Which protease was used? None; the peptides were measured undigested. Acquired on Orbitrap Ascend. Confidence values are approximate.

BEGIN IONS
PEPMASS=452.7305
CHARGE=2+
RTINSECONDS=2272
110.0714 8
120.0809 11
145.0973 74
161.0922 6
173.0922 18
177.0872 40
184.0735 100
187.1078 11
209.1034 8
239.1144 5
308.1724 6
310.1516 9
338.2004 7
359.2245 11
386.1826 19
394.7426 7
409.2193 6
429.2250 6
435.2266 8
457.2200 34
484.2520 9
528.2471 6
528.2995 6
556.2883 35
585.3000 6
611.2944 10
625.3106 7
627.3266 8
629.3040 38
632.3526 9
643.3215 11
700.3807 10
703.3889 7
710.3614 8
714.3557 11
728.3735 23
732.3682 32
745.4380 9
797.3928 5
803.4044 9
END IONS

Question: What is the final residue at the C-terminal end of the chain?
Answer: The residue is alanine (A).

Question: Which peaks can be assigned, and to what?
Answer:
* 110.07 = imm. H
* 120.08 = imm. F
* 145.10 = a2
* 173.09 = b2
* 177.09 = y2
* 187.11 = internal VS
* 209.10 = internal HA
* 239.11 = internal TH
* 308.17 = internal HAV
* 310.15 = internal THA
* 386.18 = internal FTH
* 409.22 = internal THAV
* 457.22 = internal AFTH
* 484.25 = y5
* 585.30 = y6
* 611.29 = b6-H2O
* 629.30 = b6
* 700.38 = a7
* 710.36 = b7-H2O
* 714.36 = y7-H2O
* 728.37 = b7
* 732.37 = y7
* 797.39 = b8-H2O
* 803.40 = y8

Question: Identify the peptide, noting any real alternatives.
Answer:
#1 TAFTHAVSA, probability 99%

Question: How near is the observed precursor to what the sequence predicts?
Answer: Compared with the calculated m/z (452.7298), the error amounts to +1.6 ppm.

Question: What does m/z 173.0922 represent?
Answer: That's b2 at m/z 173.0922, in other words the first 2 residues (TA), charge 1+.